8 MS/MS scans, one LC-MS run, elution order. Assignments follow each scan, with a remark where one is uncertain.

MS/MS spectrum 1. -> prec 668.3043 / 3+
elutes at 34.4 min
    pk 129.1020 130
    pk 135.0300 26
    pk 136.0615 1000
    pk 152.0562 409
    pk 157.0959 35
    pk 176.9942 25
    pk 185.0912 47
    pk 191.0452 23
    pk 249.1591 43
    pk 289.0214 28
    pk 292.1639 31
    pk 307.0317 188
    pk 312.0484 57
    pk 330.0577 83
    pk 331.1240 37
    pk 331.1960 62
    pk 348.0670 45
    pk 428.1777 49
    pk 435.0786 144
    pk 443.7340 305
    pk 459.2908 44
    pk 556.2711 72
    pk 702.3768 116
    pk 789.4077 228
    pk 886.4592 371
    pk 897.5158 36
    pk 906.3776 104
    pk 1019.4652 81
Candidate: KYS[Phospho]EVDDSLPSGGEKPSK
Est. probability: 0.50
Lower-ranked matches: KYSEVDDS[Phospho]LPSGGEKPSK - 0.40
The doubt is over which residue is modified.
Taxon: Homo sapiens
Observed mass: 2001.891 Da
Interpreted peaks, assuming the first: 331.20 is y3, 459.29 is y4, 702.38 is y7, 789.41 is y8, 886.46 is y9, 443.73 is y9++, 292.16 is b2, 129.10 is y1-H2O, 157.10 is y3-H2O++, 906.38 is b8-H3PO4, 1019.47 is b9-H3PO4, 331.12 is internal SGGE, 428.18 is internal PSGGE, 556.27 is internal PSGGEK

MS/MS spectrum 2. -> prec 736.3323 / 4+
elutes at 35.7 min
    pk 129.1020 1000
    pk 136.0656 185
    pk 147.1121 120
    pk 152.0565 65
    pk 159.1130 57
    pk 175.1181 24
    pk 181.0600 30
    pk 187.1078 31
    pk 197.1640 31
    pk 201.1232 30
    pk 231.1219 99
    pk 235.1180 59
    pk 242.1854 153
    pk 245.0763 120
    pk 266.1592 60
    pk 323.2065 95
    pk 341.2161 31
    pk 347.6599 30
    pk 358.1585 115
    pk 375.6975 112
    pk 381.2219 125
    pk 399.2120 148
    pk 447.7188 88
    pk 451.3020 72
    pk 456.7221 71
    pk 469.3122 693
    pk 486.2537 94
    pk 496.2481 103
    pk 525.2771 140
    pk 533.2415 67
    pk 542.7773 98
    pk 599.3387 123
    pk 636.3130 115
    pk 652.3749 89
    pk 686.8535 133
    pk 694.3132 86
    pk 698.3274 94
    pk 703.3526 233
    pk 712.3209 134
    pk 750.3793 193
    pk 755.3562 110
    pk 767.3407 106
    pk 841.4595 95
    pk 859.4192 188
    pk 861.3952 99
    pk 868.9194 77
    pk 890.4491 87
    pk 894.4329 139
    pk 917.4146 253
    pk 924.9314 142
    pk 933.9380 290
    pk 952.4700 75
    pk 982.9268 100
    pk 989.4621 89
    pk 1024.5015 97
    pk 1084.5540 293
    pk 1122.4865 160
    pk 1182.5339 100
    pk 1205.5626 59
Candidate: KHTEDTISVASSLHSS[Phospho]PPAS[Phospho]PQGSPHK
Est. probability: 0.50
Lower-ranked matches: KHTEDTISVAS[Phospho]SLHSSPPAS[Phospho]PQGSPHK - 0.15; KHTEDTISVASS[Phospho]LHSSPPAS[Phospho]PQGSPHK - 0.15; KHTEDTISVASSLHS[Phospho]SPPAS[Phospho]PQGSPHK - 0.05
The doubt is over which residue is modified.
Taxon: Homo sapiens
Observed mass: 2941.300 Da
Interpreted peaks, assuming the first: 147.11 is y1, 381.22 is y3, 525.28 is y5, 750.38 is y7, 375.70 is y7++, 1182.53 is y11, 266.16 is b2, 496.25 is b4, 712.32 is b6, 456.72 is b8++, 129.10 is y1-H2O, 636.31 is y6-NH3, 890.45 is y9-H3PO4, 1084.55 is y11-H3PO4, 542.78 is y11-H3PO4++, 917.41 is y18-H3PO4++, 694.31 is b6-H2O, 347.66 is b6-H2O++, 894.43 is b8-H2O, 447.72 is b8-H2O++

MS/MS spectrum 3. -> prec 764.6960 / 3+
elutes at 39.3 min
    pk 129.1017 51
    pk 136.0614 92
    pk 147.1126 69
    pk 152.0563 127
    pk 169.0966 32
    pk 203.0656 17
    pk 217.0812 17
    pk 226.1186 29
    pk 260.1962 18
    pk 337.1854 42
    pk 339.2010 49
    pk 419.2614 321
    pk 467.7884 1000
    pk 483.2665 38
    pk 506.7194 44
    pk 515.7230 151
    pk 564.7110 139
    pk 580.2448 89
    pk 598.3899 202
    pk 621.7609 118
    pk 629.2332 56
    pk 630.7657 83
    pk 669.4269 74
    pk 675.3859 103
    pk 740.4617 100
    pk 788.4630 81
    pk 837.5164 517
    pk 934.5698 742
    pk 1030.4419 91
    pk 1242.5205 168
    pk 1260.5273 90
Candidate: KRES[Phospho]ESESDETPPAAPQLIK
Est. probability: 0.50
Lower-ranked matches: KRESES[Phospho]ESDETPPAAPQLIK - 0.30; KRESESES[Phospho]DETPPAAPQLIK - 0.15
The doubt is over which residue is modified.
Taxon: Homo sapiens
Observed mass: 2291.066 Da
Interpreted peaks, assuming the first: 147.11 is y1, 260.20 is y2, 598.39 is y5, 669.43 is y6, 740.46 is y7, 837.52 is y8, 419.26 is y8++, 934.57 is y9, 467.79 is y9++, 564.71 is b9++, 629.23 is b10++, 129.10 is y1-H2O, 483.27 is b4-H3PO4, 1030.44 is b9-H3PO4, 515.72 is b9-H3PO4++, 580.24 is b10-H3PO4++, 1260.53 is b11-H3PO4, 630.77 is b11-H3PO4++, 169.10 is internal PA, 203.07 is internal SD, 217.08 is internal ES, 226.12 is internal PQ, 337.19 is internal PPAA, 339.20 is internal PQL

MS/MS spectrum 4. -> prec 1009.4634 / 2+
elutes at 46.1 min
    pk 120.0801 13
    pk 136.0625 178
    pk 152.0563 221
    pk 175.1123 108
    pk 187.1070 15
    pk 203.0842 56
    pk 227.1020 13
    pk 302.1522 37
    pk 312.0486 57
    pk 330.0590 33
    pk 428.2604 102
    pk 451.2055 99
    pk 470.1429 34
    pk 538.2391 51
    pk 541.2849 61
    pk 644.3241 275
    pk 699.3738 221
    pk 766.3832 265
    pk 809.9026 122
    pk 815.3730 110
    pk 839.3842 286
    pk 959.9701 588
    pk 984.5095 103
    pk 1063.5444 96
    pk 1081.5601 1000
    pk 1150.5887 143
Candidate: AMVSPFHS[Phospho]PPSTPSSPGVR
Est. probability: 0.99
Modified residues: phosphorylation on S8
Theoretical neutral mass: 2016.9129 Da
Precursor error: -0.3 ppm
Bonds covered: 7 of 18
Taxon: Homo sapiens
Observed mass: 2016.912 Da
Order not fixed by the main ion series: A1-M2, P5-S8, P10-T12, P13-S15, P16-R19
Interpreted peaks: 428.26 is y4, 699.37 is y7, 984.51 is y10, 1081.56 is y11, 541.28 is y11++, 815.37 is y15++, 203.08 is b2, 302.15 is b3, 1063.54 is y11-H2O, 1150.59 is y12-H3PO4, 644.32 is y13-H3PO4++, 766.38 is y15-H3PO4++, 809.90 is y16-H3PO4++, 839.38 is b8-H3PO4, 187.11 is internal VS, 120.08 is imm(F)

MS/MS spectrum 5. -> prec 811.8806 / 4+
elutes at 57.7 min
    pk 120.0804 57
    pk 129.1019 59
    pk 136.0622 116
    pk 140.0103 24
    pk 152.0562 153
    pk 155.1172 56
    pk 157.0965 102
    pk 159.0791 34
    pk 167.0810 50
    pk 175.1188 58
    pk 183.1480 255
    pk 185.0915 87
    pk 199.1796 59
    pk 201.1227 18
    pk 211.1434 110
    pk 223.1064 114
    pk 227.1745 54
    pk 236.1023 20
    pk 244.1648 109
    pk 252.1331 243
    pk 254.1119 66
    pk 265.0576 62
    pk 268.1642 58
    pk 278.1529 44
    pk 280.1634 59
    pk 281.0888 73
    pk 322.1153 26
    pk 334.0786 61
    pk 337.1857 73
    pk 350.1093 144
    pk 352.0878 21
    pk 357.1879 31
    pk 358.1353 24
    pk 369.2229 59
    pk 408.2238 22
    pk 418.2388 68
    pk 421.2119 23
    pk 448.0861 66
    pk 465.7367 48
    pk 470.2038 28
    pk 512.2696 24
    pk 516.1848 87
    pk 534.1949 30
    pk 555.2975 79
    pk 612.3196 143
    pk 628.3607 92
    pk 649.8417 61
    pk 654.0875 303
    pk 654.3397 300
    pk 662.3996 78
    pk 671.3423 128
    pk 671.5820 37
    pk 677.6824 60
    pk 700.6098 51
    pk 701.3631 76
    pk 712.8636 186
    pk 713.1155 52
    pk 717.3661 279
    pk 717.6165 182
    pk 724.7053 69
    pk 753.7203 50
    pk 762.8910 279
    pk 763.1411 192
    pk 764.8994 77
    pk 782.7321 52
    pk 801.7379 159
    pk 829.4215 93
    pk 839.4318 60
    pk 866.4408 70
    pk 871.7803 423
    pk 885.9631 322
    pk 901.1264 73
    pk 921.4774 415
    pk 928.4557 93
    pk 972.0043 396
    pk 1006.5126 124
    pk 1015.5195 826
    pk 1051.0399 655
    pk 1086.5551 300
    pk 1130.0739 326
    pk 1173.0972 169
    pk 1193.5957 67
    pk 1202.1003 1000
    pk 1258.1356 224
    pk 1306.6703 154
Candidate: S[Phospho]LS[Phospho]PSPLGSSAASTALERPSFLSQTGHGVSR
Est. probability: 0.90
Modified residues: phosphorylation on S1 and phosphorylation on S3
Theoretical neutral mass: 3243.4963 Da
Precursor error: -0.9 ppm
Bonds covered: 22 of 30
Taxon: Homo sapiens
Observed mass: 3243.493 Da
Order not fixed by the main ion series: S1-L2, P4-S5, R18-L22, G28-S30
Interpreted peaks: 175.12 is y1, 418.24 is y4, 555.30 is y5, 278.15 is y5++, 612.32 is y6, 357.19 is y7++, 421.21 is y8++, 928.46 is y9, 764.90 is y14++, 829.42 is y15++, 885.96 is y16++, 921.48 is y17++, 972.00 is y18++, 1015.52 is y19++, 1051.04 is y20++, 1086.56 is y21++, 724.71 is y21+++, 1130.07 is y22++, 753.72 is y22+++, 782.73 is y23+++, 1202.10 is y24++, 801.74 is y24+++, 839.43 is y25+++, 871.78 is y26+++, 281.09 is b2, 448.09 is b3, 512.27 is y10-H2O++, 1006.51 is y19-H2O++, 1193.60 is y24-NH3++, 350.11 is b3-H3PO4, 534.19 is b5-H3PO4, 140.01 is a1, 129.10 is internal GV-CO, 157.10 is internal GV, 167.08 is internal PS-H2O, 183.15 is internal PL-CO, 185.09 is internal PS, 201.12 is internal LS, 211.14 is internal PL, 265.06 is internal S[Phospho]P, 268.16 is internal PLG, 334.08 is internal S[Phospho]PS-H2O, 352.09 is internal S[Phospho]PS, 120.08 is imm(F)

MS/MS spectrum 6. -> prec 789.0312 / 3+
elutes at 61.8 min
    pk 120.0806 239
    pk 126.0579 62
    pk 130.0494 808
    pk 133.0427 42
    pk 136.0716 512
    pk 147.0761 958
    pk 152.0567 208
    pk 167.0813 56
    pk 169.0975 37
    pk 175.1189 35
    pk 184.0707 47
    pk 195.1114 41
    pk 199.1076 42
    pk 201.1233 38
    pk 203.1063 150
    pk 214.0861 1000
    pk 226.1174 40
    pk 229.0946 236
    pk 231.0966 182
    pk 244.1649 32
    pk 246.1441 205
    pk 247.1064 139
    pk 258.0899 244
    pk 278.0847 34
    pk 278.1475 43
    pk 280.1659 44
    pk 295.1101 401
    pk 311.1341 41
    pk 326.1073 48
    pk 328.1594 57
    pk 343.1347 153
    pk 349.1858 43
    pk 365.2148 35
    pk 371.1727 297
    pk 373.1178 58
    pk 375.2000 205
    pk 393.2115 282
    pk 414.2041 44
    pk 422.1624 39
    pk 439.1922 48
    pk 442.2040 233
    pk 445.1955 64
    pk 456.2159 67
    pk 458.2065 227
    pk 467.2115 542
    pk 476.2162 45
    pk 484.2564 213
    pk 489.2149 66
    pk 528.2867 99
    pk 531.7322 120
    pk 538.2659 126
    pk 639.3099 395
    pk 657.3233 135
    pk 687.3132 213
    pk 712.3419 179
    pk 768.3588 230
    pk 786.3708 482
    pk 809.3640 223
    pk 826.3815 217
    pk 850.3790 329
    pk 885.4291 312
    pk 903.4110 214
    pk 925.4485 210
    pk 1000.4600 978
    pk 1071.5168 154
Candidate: FM[Oxidation]PPPTYTEVDPC[Carbamidomethyl]ILNNNVQ
Est. probability: 0.90
Modified residues: oxidation on M2 and carbamidomethylation on C13
Theoretical neutral mass: 2364.0766 Da
Precursor error: -2.0 ppm
Bonds covered: 7 of 19
Taxon: Homo sapiens
Observed mass: 2364.072 Da
Order not fixed by the main ion series: F1-M2, P5-T6, T8-D11, P12-N18
Interpreted peaks: 147.08 is y1, 246.14 is y2, 1071.52 is y9, 295.11 is b2, 489.21 is b4, 687.31 is b6, 850.38 is b7, 130.05 is y1-NH3, 456.22 is y4-H2O, 328.16 is internal NNV, 343.13 is internal NNN, 371.17 is internal PC[Carbamidomethyl]I, 373.12 is internal DPC[Carbamidomethyl], 393.21 is internal PPPT, 442.20 is internal NNNV, 484.26 is internal PC[Carbamidomethyl]IL, 657.32 is internal PPPTYT, 712.34 is internal PC[Carbamidomethyl]ILNN, 120.08 is imm(F), 133.04 is imm(C(cam))

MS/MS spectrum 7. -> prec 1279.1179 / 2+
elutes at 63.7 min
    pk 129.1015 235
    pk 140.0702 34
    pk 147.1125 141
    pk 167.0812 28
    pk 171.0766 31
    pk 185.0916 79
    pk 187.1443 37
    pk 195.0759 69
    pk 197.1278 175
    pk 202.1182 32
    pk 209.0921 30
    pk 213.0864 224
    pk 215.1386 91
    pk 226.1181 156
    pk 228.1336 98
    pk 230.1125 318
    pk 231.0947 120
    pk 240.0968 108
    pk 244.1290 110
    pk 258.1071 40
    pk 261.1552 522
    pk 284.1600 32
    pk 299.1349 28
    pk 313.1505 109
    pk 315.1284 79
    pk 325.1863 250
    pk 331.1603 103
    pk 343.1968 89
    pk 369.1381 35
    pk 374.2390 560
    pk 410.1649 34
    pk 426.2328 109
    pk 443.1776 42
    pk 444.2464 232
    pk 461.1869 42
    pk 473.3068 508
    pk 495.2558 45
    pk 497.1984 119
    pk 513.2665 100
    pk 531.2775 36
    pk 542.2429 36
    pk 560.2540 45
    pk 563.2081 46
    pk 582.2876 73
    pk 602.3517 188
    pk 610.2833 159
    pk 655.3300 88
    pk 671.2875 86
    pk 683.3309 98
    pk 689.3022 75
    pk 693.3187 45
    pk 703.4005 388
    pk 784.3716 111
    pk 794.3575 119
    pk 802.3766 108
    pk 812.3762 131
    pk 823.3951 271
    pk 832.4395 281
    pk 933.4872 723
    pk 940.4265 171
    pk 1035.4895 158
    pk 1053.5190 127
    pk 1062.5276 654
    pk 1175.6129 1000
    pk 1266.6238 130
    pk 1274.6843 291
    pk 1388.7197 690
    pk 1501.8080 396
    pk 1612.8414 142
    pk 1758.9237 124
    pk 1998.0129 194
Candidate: LTQTSS[Phospho]TEQLNVLETETEVLNK
Est. probability: 0.65
Lower-ranked matches: LTQTSST[Phospho]EQLNVLETETEVLNK - 0.25; LTQTS[Phospho]STEQLNVLETETEVLNK - 0.05
The doubt is over which residue is modified.
Taxon: Homo sapiens
Observed mass: 2556.221 Da
Interpreted peaks, assuming the first: 147.11 is y1, 261.16 is y2, 374.24 is y3, 473.31 is y4, 602.35 is y5, 703.40 is y6, 832.44 is y7, 933.49 is y8, 1062.53 is y9, 1175.61 is y10, 1274.68 is y11, 1388.72 is y12, 1501.81 is y13, 1758.92 is y15, 215.14 is b2, 343.20 is b3, 444.25 is b4, 531.28 is b5, 129.10 is y1-H2O, 244.13 is y2-NH3, 1612.84 is y14-NH3, 197.13 is b2-H2O, 325.19 is b3-H2O, 426.23 is b4-H2O, 513.27 is b5-H2O, 187.14 is a2, 202.12 is internal TQ-CO, 228.13 is internal LN, 230.11 is internal TQ, 240.10 is internal EQ-H2O, 258.11 is internal EQ, 313.15 is internal TQT-H2O, 331.16 is internal TQT, 461.19 is internal ETET

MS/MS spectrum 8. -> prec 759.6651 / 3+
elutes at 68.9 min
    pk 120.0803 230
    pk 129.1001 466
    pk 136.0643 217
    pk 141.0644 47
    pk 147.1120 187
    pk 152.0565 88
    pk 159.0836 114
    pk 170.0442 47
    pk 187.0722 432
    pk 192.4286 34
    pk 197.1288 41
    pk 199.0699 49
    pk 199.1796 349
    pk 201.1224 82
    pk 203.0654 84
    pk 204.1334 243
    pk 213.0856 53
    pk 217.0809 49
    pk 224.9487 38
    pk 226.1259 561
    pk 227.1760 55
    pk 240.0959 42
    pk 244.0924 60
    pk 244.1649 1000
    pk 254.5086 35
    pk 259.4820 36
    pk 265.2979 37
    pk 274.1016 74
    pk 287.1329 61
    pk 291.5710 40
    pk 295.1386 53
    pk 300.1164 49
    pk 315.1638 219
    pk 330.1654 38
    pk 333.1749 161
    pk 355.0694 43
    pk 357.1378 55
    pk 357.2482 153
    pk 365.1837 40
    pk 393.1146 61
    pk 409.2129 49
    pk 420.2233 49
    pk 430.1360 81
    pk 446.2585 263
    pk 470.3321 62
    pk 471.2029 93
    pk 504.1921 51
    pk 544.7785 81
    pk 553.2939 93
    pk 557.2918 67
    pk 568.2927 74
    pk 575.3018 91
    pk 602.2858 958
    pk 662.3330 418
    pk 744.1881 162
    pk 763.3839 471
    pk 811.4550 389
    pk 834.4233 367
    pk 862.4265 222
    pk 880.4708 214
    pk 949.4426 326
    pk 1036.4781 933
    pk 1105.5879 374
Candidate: IISENSMDS[Phospho]AISDATSELEGK
Est. probability: 0.45
Lower-ranked matches: IISENS[Phospho]MDSAISDATSELEGK - 0.30; IIS[Phospho]ENSMDSAISDATSELEGK - 0.25
The doubt is over which residue is modified.
Taxon: Homo sapiens
Observed mass: 2275.973 Da
Interpreted peaks, assuming the first: 147.11 is y1, 204.13 is y2, 333.17 is y3, 446.26 is y4, 575.30 is y5, 662.33 is y6, 763.38 is y7, 834.42 is y8, 949.44 is y9, 1036.48 is y10, 227.18 is b2, 557.29 is b5, 129.10 is y1-H2O, 315.16 is y3-H2O, 602.29 is y12-NH3++, 199.18 is a2, 187.07 is internal DA, 199.07 is internal SE-H2O, 201.12 is internal IS, 203.07 is internal SD, 217.08 is internal SE, 244.09 is internal EN, 274.10 is internal SDA, 330.17 is internal ISE

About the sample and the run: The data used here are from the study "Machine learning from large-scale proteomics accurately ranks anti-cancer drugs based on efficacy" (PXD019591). The sample analysed here came from Homo sapiens. Experimental condition: material: cancer cell line. Proteolysis: trypsin. Acquired on Q Exactive Plus.